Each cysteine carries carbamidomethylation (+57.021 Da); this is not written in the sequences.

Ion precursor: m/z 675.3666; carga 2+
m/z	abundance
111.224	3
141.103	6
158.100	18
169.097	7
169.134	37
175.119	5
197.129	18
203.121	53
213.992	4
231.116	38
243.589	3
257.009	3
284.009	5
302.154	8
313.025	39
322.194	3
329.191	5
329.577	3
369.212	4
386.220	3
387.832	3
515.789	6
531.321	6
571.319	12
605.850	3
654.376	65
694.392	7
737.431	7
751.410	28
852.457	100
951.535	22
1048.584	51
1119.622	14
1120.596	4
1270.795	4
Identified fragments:
y1 +R 175.119
y5 531.321
y6 +Y 694.392
y7 +G 751.410
y8 +T 852.457
y9 +V 951.535
y10 +P 1048.584
y11 +A 1119.622
b2 +MV 231.116
b3 +A 302.154
y10-H2O 2+ 515.789
a2 203.121
AP-CO internal 141.103
AP internal 169.097
PV-CO internal 169.134
PV internal 197.129
APVT internal 369.212
Ranked matches:
1. MVAPVTGYSLGVR | confident
Formula: C60H100N16O17S | Theoretical neutral mass: 1348.7173 Da | Bonds covered: 8 of 12 | Protein match: Syntenin-2 (SDCBP2, Q9H190) | Organism: Homo sapiens | Order taken from the database: M1-V2, S9-V12

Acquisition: Organism of origin: Homo sapiens. Acquired with HCD fragmentation.